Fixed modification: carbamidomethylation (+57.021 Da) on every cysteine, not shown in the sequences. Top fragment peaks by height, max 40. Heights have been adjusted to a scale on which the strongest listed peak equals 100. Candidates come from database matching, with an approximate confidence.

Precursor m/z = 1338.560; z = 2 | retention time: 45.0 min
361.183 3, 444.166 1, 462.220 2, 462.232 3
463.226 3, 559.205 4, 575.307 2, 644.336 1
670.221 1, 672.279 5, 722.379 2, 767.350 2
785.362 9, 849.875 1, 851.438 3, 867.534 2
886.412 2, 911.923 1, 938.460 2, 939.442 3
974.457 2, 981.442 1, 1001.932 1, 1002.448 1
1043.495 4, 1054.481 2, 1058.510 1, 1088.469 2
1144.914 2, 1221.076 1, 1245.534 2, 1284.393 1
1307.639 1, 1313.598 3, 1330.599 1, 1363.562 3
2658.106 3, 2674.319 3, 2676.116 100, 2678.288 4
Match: DADAADLITSDCDPYDSEFITGER, very strong
Molecular formula: C111H166N28O47S | Share of listed intensity explained: 75% | Cleavages seen: 14 of 23
What each peak is: p 2676.12 | b8 785.36 | b7 672.28 | b6 559.21 | y11 1313.60 | y3 361.18 | y4 462.23 | y7 851.44 | b9 886.41 | y6 722.38 | y22++ 1245.53 | y5 575.31 | b8-H2O 767.35 | y8 938.46 | b11 1088.47 | b5 444.17

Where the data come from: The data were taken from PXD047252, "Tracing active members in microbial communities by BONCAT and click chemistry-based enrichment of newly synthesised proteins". Species in the dataset: Saccharomyces cerevisiae and Escherichia coli str. K-12 substr. W3110. The sample: extract: newly synthesised protein eluate (amino acid-blocked streptavidin beads). Proteolytic enzyme: trypsin. The peptides were measured on Bruker Daltonics timsTOF series.